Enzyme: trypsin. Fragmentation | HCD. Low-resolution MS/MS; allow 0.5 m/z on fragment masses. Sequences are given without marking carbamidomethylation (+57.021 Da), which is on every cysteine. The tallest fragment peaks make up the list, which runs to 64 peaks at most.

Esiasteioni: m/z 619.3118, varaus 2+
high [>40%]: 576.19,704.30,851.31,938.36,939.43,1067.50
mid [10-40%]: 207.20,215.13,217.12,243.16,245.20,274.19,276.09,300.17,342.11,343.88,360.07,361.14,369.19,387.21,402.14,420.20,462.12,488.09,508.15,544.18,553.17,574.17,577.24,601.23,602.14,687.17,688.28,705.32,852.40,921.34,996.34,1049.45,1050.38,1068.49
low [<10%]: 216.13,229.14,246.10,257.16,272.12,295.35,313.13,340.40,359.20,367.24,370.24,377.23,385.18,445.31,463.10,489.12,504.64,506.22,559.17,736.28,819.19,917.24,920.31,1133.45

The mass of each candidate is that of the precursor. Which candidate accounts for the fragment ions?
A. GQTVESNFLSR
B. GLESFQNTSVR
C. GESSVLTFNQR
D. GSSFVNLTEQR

B. How many b and y ions does each candidate match? 2 for A, 10 for B, 2 for C and 1 for D.

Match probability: 0.99
Labelled peaks: 257.16 [y2-NH3] | 272.12 [a3] | 274.19 [y2] | 300.17 [b3] | 359.20 [a4] | 361.14 [y3] | 369.19 [b4-H2O] | 387.21 [b4] | 462.12 [y4] | 463.10 [y4 M+1] | 506.22 [a5] | 559.17 [y5-NH3] | 576.19 [y5] | 577.24 [y5 M+1] | 704.30 [y6] | 705.32 [y6 M+1] | 851.31 [y7] | 852.40 [y7 M+1] | 920.31 [y8-H2O] | 921.34 [y8-NH3] | 938.36 [y8] | 939.43 [y8 M+1] | 1049.45 [y9-H2O] | 1067.50 [y9] | 1068.49 [y9 M+1]